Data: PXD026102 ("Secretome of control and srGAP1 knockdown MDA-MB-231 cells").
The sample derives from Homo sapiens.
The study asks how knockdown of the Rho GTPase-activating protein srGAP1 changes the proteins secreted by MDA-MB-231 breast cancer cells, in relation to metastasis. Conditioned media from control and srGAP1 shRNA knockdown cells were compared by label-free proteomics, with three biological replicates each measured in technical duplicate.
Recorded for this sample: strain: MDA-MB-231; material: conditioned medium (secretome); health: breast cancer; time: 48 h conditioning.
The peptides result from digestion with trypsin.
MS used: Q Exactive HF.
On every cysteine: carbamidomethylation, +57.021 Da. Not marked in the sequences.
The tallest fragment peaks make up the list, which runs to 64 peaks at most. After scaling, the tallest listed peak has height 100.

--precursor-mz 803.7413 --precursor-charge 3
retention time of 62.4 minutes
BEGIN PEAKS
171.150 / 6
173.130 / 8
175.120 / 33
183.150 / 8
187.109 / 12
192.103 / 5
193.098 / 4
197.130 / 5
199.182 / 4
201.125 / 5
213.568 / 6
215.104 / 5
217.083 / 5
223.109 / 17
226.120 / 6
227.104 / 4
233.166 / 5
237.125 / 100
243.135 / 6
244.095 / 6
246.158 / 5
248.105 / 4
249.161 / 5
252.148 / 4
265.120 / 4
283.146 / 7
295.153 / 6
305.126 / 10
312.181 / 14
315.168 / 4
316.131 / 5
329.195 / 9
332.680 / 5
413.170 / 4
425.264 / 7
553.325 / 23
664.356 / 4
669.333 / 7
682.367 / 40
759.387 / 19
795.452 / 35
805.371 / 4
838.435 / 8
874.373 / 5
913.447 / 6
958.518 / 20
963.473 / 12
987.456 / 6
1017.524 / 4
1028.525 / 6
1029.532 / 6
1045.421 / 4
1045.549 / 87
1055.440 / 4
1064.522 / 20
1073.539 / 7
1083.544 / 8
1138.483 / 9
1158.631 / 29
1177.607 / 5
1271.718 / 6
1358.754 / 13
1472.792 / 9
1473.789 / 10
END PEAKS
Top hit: TYWEDNKNSLISYLEQIHR [99%]
Elemental formula: C108H161N29O34; Calculated mass: 2408.1761 Da; Cleavages seen: 13 of 18; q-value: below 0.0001; Protein's organism: Homo sapiens; Residues whose order the peaks leave open: T1-Y2, W3-K7
Annotated peaks: {"y1+": 175.120, "y2+": 312.181, "y3+": 425.264, "y4+": 553.325, "y5+": 682.367, "y6+": 795.452, "y7+": 958.518, "y8+": 1045.549, "y9+": 1158.631, "y10+": 1271.718, "y11+": 1358.754, "y12+": 1472.792, "b2+": 265.120, "b9+": 1138.483, "y2-NH3+": 295.153, "y5-H2O+": 664.356, "y5-H2O++": 332.680, "y8-NH3+": 1028.525, "y17-NH3++": 1064.522, "a2+": 237.125, "int SL-CO": 173.130, "int SL": 201.125, "int LE": 243.135, "int NSL": 315.168, "int WE": 316.131, "y8-NH3+ M+1": 1029.532, "y12+ M+1": 1473.789}